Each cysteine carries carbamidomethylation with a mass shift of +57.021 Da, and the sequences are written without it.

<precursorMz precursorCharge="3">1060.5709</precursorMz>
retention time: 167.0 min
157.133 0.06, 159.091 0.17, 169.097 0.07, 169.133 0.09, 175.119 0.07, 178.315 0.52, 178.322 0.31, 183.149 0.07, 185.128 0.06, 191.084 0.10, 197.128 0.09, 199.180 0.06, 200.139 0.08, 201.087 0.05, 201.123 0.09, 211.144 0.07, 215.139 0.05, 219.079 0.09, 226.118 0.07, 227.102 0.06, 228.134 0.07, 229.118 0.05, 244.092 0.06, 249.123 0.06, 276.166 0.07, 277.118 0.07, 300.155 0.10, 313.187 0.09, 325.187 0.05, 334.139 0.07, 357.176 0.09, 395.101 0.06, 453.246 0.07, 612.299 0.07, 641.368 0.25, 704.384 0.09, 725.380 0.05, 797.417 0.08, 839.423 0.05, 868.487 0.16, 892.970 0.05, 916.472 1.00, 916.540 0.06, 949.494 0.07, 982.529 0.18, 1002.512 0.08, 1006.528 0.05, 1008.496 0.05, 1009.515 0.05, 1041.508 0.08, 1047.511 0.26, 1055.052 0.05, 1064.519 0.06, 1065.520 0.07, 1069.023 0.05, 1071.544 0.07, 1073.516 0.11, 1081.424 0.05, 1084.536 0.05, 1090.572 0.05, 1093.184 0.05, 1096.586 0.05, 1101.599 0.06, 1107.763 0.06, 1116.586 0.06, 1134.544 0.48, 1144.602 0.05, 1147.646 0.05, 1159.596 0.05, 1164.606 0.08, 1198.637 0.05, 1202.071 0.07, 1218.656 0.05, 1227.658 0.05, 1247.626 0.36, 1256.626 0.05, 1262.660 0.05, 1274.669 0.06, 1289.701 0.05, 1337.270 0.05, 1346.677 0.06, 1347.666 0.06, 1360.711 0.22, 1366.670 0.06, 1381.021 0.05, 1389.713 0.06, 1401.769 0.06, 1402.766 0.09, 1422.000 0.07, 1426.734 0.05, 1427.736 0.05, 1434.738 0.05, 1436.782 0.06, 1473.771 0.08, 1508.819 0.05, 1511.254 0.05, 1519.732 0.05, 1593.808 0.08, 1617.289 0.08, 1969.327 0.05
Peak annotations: a2+ = 157.133; y1+ = 175.119; b2+ = 185.128; y2+ = 276.166; LGE internal = 300.155; b3+ = 313.187; LNP internal = 325.187; b5-H2O+ = 453.246; PTNLGE internal = 612.299; b9+ = 868.487; y8+ = 916.472; b10+ = 982.529; y9+ = 1047.511; y10+ = 1134.544; y11+ = 1247.626; y12+ = 1360.711; b16+ = 1593.808
First choice: AIQSAGLNLNPTNLGELLLISMPALTEETR - high, 90%
Precursor error: +0.0 ppm; Bonds covered: 12 of 29; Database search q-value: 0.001; Precursor neutral mass: 3178.691 Da; Residues the ladder does not order: A1-I2, S4-L9, P11-E16, P23-E28

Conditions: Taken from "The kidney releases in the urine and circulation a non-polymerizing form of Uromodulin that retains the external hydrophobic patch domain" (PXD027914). Conditions of this sample: organism: Homo sapiens; method: Orbitrap Fusion Lumos, trypsin digest, EThcD. Proteins were cut into peptides with trypsin. The technique used to fragment the peptides was HCD.